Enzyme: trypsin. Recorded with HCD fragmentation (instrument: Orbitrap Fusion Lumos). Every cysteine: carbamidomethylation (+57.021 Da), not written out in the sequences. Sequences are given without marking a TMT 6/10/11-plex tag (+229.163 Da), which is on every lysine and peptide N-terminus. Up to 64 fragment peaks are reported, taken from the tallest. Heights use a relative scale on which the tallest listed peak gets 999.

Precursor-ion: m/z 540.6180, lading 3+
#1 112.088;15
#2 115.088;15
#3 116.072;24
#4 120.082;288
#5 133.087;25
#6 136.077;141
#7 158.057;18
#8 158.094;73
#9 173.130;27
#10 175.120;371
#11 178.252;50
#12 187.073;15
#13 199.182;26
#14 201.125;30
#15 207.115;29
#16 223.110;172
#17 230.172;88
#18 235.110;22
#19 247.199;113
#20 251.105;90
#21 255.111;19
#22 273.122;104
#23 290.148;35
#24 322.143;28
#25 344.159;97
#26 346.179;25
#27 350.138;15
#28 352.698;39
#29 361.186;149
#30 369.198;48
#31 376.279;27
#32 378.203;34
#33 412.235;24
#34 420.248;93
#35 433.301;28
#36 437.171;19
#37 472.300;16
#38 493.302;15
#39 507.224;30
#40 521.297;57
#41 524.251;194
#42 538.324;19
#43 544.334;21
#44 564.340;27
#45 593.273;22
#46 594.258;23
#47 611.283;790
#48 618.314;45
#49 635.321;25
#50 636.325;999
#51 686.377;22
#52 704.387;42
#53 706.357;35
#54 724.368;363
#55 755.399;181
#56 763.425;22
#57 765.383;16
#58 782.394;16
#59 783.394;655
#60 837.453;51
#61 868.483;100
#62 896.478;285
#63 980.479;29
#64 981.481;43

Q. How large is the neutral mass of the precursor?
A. It is 1618.832 Da, since (m/z − 1.00728) × 3 gives that value.

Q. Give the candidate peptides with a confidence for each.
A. W[Trp->Kynurenin]TDFLISYADR
Probability: 0.90

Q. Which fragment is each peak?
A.
112.088: imm. R-NH3
120.082: imm. F
136.077: imm. Y
158.094: y1-NH3
173.130: int(IS-CO)
175.120: y1
187.073: int(AD)
201.125: int(IS)
207.115: int(YA-CO)
223.110: int(SY-CO)
230.172: tag ion
235.110: int(YA)
251.105: int(SY)
273.122: y2-NH3
290.148: y2
322.143: int(SYA)
344.159: y3-NH3
350.138: int(YAD)
361.186: y3
420.248: b1
437.171: int(SYAD)
493.302: a2
507.224: y4-NH3
521.297: b2
524.251: y4
593.273: y5-H2O
594.258: y5-NH3
611.283: y5
618.314: b3-H2O
636.325: b3
706.357: y6-H2O
724.368: y6
755.399: a4
765.383: b4-H2O
783.394: b4
837.453: y7
868.483: a5
896.478: b5

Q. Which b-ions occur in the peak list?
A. b1, b2, b3, b4 and b5.

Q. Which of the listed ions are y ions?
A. y1, y2, y3, y4, y5, y6 and y7.

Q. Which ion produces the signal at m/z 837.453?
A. m/z 837.453 represents y7, namely the last 7 residues (LISYADR), charge 1+.

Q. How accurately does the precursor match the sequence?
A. m/z (calc) = 540.6137; error = +7.9 ppm.